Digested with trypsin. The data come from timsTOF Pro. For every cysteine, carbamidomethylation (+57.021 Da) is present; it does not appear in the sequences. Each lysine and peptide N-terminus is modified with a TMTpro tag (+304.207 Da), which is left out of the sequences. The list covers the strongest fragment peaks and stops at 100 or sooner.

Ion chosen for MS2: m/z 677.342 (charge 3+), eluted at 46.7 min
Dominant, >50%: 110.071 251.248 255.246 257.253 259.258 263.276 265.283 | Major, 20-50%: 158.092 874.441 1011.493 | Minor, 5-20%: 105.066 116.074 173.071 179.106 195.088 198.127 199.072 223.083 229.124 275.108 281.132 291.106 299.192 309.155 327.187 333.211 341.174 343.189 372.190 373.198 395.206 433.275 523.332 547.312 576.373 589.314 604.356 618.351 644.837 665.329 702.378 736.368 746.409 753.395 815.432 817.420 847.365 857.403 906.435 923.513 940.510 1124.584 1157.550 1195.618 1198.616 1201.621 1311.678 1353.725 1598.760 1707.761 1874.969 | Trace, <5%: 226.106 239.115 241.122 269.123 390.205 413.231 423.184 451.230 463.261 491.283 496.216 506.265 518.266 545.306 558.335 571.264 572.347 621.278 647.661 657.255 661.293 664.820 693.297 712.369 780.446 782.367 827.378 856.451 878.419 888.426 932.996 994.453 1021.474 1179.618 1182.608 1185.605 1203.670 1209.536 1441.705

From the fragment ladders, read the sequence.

The 3+ precursor at m/z 677.342 corresponds to a neutral mass of 2029.004 Da.

y ladder, read from the C-terminal end, beginning with water plus a proton (19.018):
y(n) 390.205: +371.187 = an unassigned stretch
y(n) 518.266: +128.061 = Q
y(n) 589.314: +71.048 = A
y(n) 817.420: +228.106 = a gap that may be D + L/I, or E + V, or M + P (this step gives no order)
y(n) 874.441: +57.021 = G
y(n) 1011.493: +137.052 = H
y(n) 1124.584: +113.091 = L/I
The last y ion falls 905.43 short of MH+, which corresponds to an unassigned stretch

b ions: N-terminus first, starting mass one proton (1.007):
b1 433.275: +432.268 = Q with the terminal +304.21
b2 547.312: +114.037 = N
b3 618.351: +71.039 = A
b4 746.409: +128.058 = Q
b5 906.435: +160.026 = C(+57.02)
b(n) 1441.705: +535.270 = an unassigned stretch

Reading, N- to C-terminus: QNAQCLHG<228.106>AQ<371.187> (unresolved stretches are given as masses). Any L could be I.

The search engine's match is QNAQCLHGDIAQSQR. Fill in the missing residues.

- DI: calculated 228.111, observed 228.106
- SQR: calculated 371.192, observed 371.187
The whole peptide comes to 2029.008 Da, against 2029.004 measured.

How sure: 0.99
Peak labels:
110.07: Imm-H
158.09: y1-NH3
343.19: y6-NH3^2+
390.21: y3
433.28: b1
518.27: y4
547.31: b2
589.31: y5
618.35: b3
664.82: b9^2+
702.38: y6
712.37: b10-H2O^2+
746.41: b4
817.42: y7
857.40: y8-NH3
874.44: y8
888.43: b5-H2O
906.44: b5
994.45: y9-NH3
1011.49: y9
1124.58: y10
1195.62: b8-H2O
1441.71: b10